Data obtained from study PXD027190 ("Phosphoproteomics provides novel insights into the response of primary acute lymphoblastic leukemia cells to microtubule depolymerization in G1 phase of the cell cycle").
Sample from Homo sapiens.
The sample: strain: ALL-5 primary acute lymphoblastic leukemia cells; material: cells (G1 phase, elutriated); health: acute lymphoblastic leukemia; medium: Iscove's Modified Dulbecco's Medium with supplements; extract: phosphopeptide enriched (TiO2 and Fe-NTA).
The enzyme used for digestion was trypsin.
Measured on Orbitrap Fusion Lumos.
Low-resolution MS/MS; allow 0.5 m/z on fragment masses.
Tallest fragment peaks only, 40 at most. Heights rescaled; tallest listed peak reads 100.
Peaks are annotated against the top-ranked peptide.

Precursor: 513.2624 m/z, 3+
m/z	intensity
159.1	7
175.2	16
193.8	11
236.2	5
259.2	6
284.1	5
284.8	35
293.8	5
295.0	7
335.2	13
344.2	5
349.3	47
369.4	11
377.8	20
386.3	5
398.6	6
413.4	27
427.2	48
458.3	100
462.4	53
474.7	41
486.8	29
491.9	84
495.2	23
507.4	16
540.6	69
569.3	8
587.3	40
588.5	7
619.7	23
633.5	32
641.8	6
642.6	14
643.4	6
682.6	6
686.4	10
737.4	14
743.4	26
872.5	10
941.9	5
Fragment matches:
- 175.2: y1 +R
- 458.3: y3 +PW
- 587.3: y4 +E
- 686.4: y5 +V
- 743.4: y6 +G
- 872.5: y7 +E
- 386.3: b1 +(tmt)-R
- 193.8: b1^2
- 682.6: b9^2
- 569.3: y4-H2O
- 284.8: b3-H3PO4^2
- 349.3: b4-H3PO4^2
- 377.8: b5-H3PO4^2
- 491.9: b7-H3PO4^2
- 633.5: b9-H3PO4^2
- 427.2: b5^2 or b6-H3PO4^2
- 540.6: b7^2 or b8-H3PO4^2
- 507.4: parent-H2O^3
- 159.1: immonium W
- 588.5: y4 M+1
Peptide: (tmt)-RLS(ph)EGVEPWR - 0.99
Modified residues: a TMT 6/10/11-plex tag on the N-terminus and phosphorylation on S3 | Elemental formula: C62[13C]4H106N18[15N]O21P | Monoisotopic mass: 1536.7653 Da | Error: +0.1 ppm | Share of listed intensity explained: 66% | Source protein: Histone acetyltransferase KAT6A (KAT6A, Q92794) | Protein positions: 939-948 | Protein's organism: Homo sapiens | Order not fixed by the main ion series: L2-S3, P8-W9